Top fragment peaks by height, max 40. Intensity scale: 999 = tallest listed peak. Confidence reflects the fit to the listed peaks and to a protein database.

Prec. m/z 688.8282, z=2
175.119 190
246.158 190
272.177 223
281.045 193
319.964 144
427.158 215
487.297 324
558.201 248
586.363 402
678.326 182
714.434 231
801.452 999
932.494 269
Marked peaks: y7 at 801.452 | y5 at 586.363 | y4 at 487.297 | y8 at 932.494 | b5-H2O at 558.201 | y6 at 714.434 | b4-H2O at 427.158 | y1 at 175.119 | y2 at 246.158
Top hit: ESNNMSQVQLAR - 0.90
Modified residues: none | Elemental formula: C54H93N19O21S | Theoretical neutral mass: 1375.6514 Da | Bonds covered: 7 of 11 | Precursor neutral mass: 1375.642 Da | Residues the ladder does not order: E1-N4, Q9-L10

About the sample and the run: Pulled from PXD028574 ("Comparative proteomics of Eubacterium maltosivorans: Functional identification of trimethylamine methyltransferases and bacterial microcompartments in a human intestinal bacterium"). The biological source of the sample is Eubacterium maltosivorans. Eubacterium maltosivorans, a human gut bacterium, was grown on different quaternary amines (carnitine, choline, betaine) and a further condition to identify proteins such as trimethylamine methyltransferases and bacterial microcompartment proteins involved in their degradation. Each condition was done in two biological replicates and analysed by shotgun proteomics. Sample details: material: cells; medium: basal medium with 2.5 g/L peptone and 2.5 g/L yeast extract; treatment: carnitine; dose: 20 mM; time: late exponential phase. Proteins were digested with trypsin. Instrument: Orbitrap Exploris 480, HCD.